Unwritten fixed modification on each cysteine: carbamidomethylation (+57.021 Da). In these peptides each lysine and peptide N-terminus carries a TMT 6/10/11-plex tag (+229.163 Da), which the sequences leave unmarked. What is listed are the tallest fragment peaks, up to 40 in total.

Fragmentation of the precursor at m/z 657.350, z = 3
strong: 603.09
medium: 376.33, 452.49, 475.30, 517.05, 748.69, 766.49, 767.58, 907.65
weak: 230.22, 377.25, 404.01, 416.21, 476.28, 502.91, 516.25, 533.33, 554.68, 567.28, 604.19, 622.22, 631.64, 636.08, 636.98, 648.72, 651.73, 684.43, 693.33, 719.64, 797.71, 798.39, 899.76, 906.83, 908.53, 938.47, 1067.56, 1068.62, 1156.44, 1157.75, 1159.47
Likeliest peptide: FRPGTDEGDYQVK
Probability: 99%
PTMs: only the fixed ones | Calculated mass: 1969.0311 Da | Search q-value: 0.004 | Source protein: Translation initiation factor IF-3 (infC, P0A709) | Position in protein: 98-110 | Precursor neutral mass: 1969.028 Da
Ions assigned: 376.33 (y1), 377.25 (b1), 452.49 (b6++), 475.30 (y2), 476.28 (y2 iso1), 517.05 (b7++), 533.33 (b2), 603.09 (b9++), 651.73 (p-H2O+++), 684.43 (b10++), 719.64 (y11++), 748.69 (b11++), 766.49 (y4), 767.58 (y4 iso1), 938.47 (y6), 1067.56 (y7), 1068.62 (y7 iso1)

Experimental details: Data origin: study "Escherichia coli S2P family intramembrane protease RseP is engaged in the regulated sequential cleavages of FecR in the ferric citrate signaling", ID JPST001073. The analysed material came from Escherichia coli. Sample conditions: strain: K-12 ΔrseA ΔrseP (KK377); material: cells; extract: membrane fraction; medium: L broth with 0.4% glucose, 1 mM IPTG, 1 mM cAMP; time: mid-log phase; method: TMT 6-plex, SPS-MS3, Orbitrap Fusion Lumos, CID ion trap MS2; tmt channels: RseP wild type and RseP(E23Q) mutant, 3 replicates each. The protease here was trypsin. Fragments were measured at unit resolution, so match them within 0.5 m/z.